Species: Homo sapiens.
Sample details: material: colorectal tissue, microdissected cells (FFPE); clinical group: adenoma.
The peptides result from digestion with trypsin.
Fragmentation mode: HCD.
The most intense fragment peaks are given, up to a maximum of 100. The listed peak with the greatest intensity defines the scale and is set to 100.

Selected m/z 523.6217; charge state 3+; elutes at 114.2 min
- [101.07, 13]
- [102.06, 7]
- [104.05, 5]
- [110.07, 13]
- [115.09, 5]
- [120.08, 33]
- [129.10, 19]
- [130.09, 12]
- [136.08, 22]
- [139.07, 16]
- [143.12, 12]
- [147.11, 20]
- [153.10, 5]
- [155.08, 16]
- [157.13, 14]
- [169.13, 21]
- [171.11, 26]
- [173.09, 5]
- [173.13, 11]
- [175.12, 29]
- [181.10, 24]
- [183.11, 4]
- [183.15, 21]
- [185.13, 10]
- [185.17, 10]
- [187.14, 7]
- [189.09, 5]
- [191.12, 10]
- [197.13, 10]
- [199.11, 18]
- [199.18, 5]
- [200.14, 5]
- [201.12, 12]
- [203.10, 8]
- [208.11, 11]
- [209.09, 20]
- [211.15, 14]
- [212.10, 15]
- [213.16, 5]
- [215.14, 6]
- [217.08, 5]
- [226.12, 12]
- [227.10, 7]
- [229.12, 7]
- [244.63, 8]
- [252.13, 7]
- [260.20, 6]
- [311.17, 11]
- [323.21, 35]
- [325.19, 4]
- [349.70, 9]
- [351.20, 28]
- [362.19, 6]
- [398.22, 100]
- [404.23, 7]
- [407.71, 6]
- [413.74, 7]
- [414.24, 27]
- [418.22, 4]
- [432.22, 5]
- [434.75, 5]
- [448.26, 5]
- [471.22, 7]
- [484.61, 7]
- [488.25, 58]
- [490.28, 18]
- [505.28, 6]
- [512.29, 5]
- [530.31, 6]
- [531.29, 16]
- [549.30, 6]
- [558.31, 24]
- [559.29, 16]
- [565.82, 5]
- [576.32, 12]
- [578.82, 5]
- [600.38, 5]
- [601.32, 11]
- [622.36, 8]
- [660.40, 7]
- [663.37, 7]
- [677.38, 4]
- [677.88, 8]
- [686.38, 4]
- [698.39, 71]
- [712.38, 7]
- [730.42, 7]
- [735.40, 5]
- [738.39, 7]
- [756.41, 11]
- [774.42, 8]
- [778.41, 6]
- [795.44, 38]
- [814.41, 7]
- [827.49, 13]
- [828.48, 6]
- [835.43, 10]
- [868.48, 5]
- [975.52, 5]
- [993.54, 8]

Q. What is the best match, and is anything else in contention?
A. QPPGPVPTPPLPSER 0.99

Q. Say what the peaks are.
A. 101.07 -> a1, 102.06 -> immonium E, 175.12 -> y1, 208.11 -> b2-H2O, 209.09 -> b2-NH3, 226.12 -> b2, 244.63 -> y4++, 349.70 -> y6++, 351.20 -> int PGPV, 362.19 -> b4-H2O, 398.22 -> y7++, 448.26 -> int PPGPV, 471.22 -> y4-NH3, 488.25 -> y4, 549.30 -> int PGPVPT, 558.31 -> b6-H2O, 559.29 -> b6-NH3, 576.32 -> b6, 663.37 -> y13-H2O++, 698.39 -> y6, 712.38 -> y14-NH3++, 756.41 -> b8-H2O, 774.42 -> b8, 778.41 -> y7-NH3, 795.44 -> y7, 975.52 -> y9-H2O, 993.54 -> y9